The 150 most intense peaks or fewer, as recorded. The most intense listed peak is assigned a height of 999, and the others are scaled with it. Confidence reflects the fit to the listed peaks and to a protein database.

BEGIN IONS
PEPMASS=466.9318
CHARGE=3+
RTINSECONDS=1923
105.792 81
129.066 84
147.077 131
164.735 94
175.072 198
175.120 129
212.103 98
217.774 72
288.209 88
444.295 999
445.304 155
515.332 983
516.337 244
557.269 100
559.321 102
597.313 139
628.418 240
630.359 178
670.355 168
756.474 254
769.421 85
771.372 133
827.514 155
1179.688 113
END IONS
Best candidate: SSPNSVAGALAGVLR
Confidence in the match: almost certain
Intensity explained: 73% | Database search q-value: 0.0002 | Organism: Acididesulfobacillus acetoxydans | Precursor neutral mass: 1397.774 Da
Peak identities: y_4 444.295 | y_5 515.332 | y_8 756.474 | y_5 isotope 516.337 | y_6 628.418 | b_2 175.072 | y_9 827.514 | b_9 771.372 | a_2 147.077 | y_1 175.120 | int(PN) 212.103 | int(AG) 129.066

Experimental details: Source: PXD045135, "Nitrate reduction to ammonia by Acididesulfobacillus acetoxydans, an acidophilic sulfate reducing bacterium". Organism: Acididesulfobacillus acetoxydans. Recorded for this sample: strain: DSM 29876; material: cells; medium: anoxic basal medium with glycerol and yeast extract; time: mid-exponential phase; treatment: nitrate as electron acceptor (20 mM nitrate). Digestion of the proteins employed trypsin. Setup: Orbitrap Exploris 480, HCD.